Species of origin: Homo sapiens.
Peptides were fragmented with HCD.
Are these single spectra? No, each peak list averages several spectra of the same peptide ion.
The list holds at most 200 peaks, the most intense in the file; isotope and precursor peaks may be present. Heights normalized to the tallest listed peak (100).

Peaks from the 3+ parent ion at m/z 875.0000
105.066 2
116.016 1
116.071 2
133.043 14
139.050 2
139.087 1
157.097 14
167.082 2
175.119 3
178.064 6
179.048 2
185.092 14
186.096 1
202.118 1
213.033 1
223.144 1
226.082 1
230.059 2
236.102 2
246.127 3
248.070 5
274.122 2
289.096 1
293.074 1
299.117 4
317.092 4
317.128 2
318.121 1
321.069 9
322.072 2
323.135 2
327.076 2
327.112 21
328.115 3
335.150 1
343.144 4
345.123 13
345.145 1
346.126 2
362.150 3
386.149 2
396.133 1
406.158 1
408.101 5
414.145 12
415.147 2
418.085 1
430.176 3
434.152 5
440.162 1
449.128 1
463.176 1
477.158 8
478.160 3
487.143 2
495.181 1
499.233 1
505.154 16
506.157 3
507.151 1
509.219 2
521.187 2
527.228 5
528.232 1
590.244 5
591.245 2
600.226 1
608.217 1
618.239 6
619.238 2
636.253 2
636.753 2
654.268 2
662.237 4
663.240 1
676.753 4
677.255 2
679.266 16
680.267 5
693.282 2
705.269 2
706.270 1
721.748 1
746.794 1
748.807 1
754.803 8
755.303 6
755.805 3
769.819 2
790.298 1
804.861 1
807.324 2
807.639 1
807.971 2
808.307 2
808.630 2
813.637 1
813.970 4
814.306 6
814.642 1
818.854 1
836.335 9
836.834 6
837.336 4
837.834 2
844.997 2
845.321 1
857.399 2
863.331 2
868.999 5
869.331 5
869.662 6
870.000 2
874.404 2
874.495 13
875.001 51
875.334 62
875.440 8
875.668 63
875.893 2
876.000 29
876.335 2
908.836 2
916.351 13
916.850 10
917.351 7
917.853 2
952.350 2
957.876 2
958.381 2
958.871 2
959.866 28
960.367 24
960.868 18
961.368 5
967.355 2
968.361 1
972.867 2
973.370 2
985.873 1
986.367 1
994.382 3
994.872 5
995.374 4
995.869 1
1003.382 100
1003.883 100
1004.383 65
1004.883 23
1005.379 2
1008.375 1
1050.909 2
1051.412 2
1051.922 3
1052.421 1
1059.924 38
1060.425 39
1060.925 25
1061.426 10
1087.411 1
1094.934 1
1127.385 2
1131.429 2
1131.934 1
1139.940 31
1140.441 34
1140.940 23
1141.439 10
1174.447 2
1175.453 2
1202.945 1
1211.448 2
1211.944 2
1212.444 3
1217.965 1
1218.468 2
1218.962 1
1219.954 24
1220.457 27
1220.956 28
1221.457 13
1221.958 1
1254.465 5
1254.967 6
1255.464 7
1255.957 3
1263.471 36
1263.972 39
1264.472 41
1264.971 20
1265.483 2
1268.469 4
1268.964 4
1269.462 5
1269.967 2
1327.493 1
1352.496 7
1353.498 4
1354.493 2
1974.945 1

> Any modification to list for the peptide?
Yes, this peptide carries carbamidomethylation on C3, carbamidomethylation on C4, carbamidomethylation on C8, carbamidomethylation on C13, carbamidomethylation on C14, carbamidomethylation on C18 and carbamidomethylation on C19.

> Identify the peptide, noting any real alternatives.
PSC[Carbamidomethyl]C[Carbamidomethyl]ISSC[Carbamidomethyl]YRPQC[Carbamidomethyl]C[Carbamidomethyl]QPSC[Carbamidomethyl]C[Carbamidomethyl]R (secure)

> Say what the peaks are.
[(175.119, "y1"), (335.150, "y2"), (495.181, "y3"), (679.266, "y5"), (807.324, "y6"), (967.355, "y7"), (1127.385, "y8"), (1352.496, "y10"), (676.753, "y10^2"), (754.803, "y11^2"), (836.335, "y12^2"), (916.351, "y13^2"), (959.866, "y14^2"), (1003.382, "y15^2"), (1059.924, "y16^2"), (1139.940, "y17^2"), (1219.954, "y18^2"), (813.637, "y18^3"), (1263.471, "y19^2"), (185.092, "b2"), (345.123, "b3"), (505.154, "b4"), (618.239, "b5"), (705.269, "b6"), (636.253, "b10^2"), (748.807, "b12^2"), (908.836, "b14^2"), (972.867, "b15^2"), (318.121, "y2-NH3"), (662.237, "y5-NH3"), (790.298, "y6-NH3"), (994.382, "y15-H2O^2"), (994.872, "y15-NH3^2"), (1131.429, "y17-NH3^2"), (1211.448, "y18-NH3^2"), (167.082, "b2-H2O"), (327.112, "b3-H2O"), (487.143, "b4-H2O"), (600.226, "b5-H2O"), (1254.465, "b10-NH3"), (157.097, "a2"), (317.128, "a3"), (477.158, "a4"), (590.244, "a5"), (868.999, "prec-H2O^3"), (875.001, "prec^3"), (230.059, "int(SC[Carbamidomethyl]-H2O)"), (246.127, "int(C[Carbamidomethyl]I-CO)"), (248.070, "int(SC[Carbamidomethyl])"), (274.122, "int(C[Carbamidomethyl]I)"), (289.096, "int(QC[Carbamidomethyl])"), (293.074, "int(C[Carbamidomethyl]C[Carbamidomethyl]-CO)"), (321.069, "int(C[Carbamidomethyl]C[Carbamidomethyl])"), (386.149, "int(PQC[Carbamidomethyl])"), (408.101, "int(SC[Carbamidomethyl]C[Carbamidomethyl])"), (434.152, "int(C[Carbamidomethyl]C[Carbamidomethyl]I)"), (449.128, "int(QC[Carbamidomethyl]C[Carbamidomethyl])"), (521.187, "int(SC[Carbamidomethyl]C[Carbamidomethyl]I)"), (133.043, "immonium C(cam)"), (186.096, "b2 iso1"), (322.072, "int(C[Carbamidomethyl]C[Carbamidomethyl]) iso1"), (328.115, "b3-H2O iso1"), (346.126, "b3 iso1"), (478.160, "a4 iso1"), (506.157, "b4 iso1"), (591.245, "a5 iso1"), (619.238, "b5 iso1"), (636.753, "b10^2 iso1"), (663.240, "y5-NH3 iso1"), (677.255, "y10^2 iso1"), (680.267, "y5 iso1"), (706.270, "b6 iso1"), (755.303, "y11^2 iso1"), (755.805, "y11^2 iso2"), (836.834, "y12^2 iso1"), (837.336, "y12^2 iso2"), (837.834, "y12^2 iso3"), (869.331, "prec-H2O^3 iso1"), (869.662, "prec-H2O^3 iso2"), (870.000, "prec-H2O^3 iso3"), (875.334, "prec^3 iso1"), (875.668, "prec^3 iso2"), (876.000, "prec^3 iso3"), (916.850, "y13^2 iso1"), (917.351, "y13^2 iso2"), (917.853, "y13^2 iso3"), (960.367, "y14^2 iso1"), (960.868, "y14^2 iso2"), (961.368, "y14^2 iso3"), (968.361, "y7 iso1"), (973.370, "b15^2 iso1"), (995.374, "y15-NH3^2 iso1"), (995.869, "y15-NH3^2 iso2"), (1003.883, "y15^2 iso1"), (1004.383, "y15^2 iso2"), (1004.883, "y15^2 iso3"), (1060.425, "y16^2 iso1"), (1060.925, "y16^2 iso2"), (1061.426, "y16^2 iso3"), (1131.934, "y17-NH3^2 iso1"), (1140.441, "y17^2 iso1"), (1140.940, "y17^2 iso2"), (1141.439, "y17^2 iso3"), (1211.944, "y18-NH3^2 iso1"), (1212.444, "y18-NH3^2 iso2"), (1220.457, "y18^2 iso1"), (1220.956, "y18^2 iso2"), (1221.457, "y18^2 iso3"), (1255.464, "b10-NH3 iso1"), (1263.972, "y19^2 iso1"), (1264.472, "y19^2 iso2"), (1264.971, "y19^2 iso3"), (1353.498, "y10 iso1"), (1354.493, "y10 iso2")]